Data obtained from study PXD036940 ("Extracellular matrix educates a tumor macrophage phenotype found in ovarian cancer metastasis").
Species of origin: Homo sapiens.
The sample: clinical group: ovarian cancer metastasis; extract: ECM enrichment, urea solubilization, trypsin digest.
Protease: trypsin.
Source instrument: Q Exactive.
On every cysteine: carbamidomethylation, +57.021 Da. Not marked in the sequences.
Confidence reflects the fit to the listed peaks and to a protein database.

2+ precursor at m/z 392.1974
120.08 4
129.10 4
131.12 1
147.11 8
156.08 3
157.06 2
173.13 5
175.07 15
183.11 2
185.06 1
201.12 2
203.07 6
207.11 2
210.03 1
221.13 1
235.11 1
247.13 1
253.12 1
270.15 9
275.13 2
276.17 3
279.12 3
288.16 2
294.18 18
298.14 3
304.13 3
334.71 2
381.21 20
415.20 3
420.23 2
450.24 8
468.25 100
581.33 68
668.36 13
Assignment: DSLSSFK (99%)
Modifications: none; Chemical formula: C34H54N8O13; Calculated monoisotopic mass: 782.3810 Da; Precursor mass error: -1.0 ppm; Explained intensity: 89%; Bond coverage: 6 of 6; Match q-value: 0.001; Organism: Homo sapiens; Observed mass: 782.380 Da; Residues whose order the peaks leave open: none
Fragment matches: 147.11 (y1), 294.18 (y2), 381.21 (y3), 468.25 (y4), 581.33 (y5), 668.36 (y6), 203.07 (b2), 129.10 (y1-H2O), 276.17 (y2-H2O), 450.24 (y4-H2O), 185.06 (b2-H2O), 298.14 (b3-H2O), 175.07 (a2), 288.16 (a3), 173.13 (internal SL-CO), 183.11 (internal SL-H2O), 201.12 (internal SL), 207.11 (internal SF-CO), 235.11 (internal SF), 120.08 (imm F)